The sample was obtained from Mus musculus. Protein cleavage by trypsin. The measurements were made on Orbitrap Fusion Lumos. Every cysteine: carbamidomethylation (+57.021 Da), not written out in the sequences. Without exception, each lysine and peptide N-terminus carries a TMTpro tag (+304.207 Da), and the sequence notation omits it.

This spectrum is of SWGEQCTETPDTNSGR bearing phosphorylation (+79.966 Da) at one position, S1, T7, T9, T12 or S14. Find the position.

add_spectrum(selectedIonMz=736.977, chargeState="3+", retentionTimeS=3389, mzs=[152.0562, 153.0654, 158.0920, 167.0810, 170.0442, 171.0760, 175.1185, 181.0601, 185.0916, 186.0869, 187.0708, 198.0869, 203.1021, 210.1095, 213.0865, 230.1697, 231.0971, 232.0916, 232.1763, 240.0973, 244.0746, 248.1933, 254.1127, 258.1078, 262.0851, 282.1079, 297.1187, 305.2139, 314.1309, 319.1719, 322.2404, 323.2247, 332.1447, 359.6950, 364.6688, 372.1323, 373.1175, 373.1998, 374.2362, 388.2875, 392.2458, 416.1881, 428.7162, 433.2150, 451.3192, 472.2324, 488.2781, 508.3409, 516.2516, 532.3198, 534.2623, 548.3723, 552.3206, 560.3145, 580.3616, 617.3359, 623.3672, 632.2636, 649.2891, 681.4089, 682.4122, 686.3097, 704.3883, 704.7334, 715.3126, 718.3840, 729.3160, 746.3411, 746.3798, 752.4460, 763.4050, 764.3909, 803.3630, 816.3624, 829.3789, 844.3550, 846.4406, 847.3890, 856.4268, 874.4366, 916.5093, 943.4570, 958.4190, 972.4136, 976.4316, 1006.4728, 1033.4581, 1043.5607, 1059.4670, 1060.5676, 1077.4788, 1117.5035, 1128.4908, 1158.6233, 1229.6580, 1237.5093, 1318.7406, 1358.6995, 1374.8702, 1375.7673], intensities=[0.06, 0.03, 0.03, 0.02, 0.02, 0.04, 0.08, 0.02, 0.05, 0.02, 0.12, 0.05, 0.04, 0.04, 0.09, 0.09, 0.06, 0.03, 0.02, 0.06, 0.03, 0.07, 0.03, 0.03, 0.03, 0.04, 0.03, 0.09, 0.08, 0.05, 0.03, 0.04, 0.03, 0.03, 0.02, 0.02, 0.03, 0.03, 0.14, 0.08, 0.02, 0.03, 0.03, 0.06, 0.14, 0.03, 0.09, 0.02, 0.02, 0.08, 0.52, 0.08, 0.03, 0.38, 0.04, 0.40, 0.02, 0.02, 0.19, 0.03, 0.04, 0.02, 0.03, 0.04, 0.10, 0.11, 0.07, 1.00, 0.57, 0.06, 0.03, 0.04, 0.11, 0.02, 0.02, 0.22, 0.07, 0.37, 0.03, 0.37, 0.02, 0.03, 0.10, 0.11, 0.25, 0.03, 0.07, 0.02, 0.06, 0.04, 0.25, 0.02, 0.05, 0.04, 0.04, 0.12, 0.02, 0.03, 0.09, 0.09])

Site: S1. Peptide: S(ph)WGEQCTETPDTNSGR. A fit to b4 at 844.3550, y10 at 1077.4788 and y11 at 1237.5093 is obtained with S1 and not with T7. Looking at y8 at 847.3890, y9 at 976.4316 and y10 at 1077.4788, the match is with S1, not with T9. Modification at S1 explains y5 at 534.2623, y7 at 746.3411 and y8 at 847.3890; modification at T12 does not.

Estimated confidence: confident, 99%
Peak identities: 158.0920 is y1-17 | 175.1185 is y1 | 185.0916 is internal PD-28 | 187.0708 is internal GE | 203.1021 is internal TE-28 | 213.0865 is internal PD | 231.0971 is internal TE | 240.0973 is internal EQ-18 | 244.0746 is internal CT-18 | 258.1078 is internal EQ | 262.0851 is internal CT | 305.2139 is cleaved tag | 319.1719 is y3 | 332.1447 is internal TET | 364.6688 is y7-18(2+) | 416.1881 is y4-17 | 433.2150 is y4 | 516.2516 is y5-18 | 534.2623 is y5 | 560.3145 is b2-98 | 617.3359 is b3-98 | 632.2636 is y6-17 | 649.2891 is y6 | 715.3126 is b3 | 729.3160 is y7-17 | 746.3411 is y7 | 746.3798 is b4-98 | 816.3624 is a4 | 829.3789 is y8-18 | 844.3550 is b4 | 847.3890 is y8 | 874.4366 is b5-98 | 958.4190 is y9-18 | 972.4136 is b5 | 976.4316 is y9 | 1059.4670 is y10-18 | 1077.4788 is y10 | 1237.5093 is y11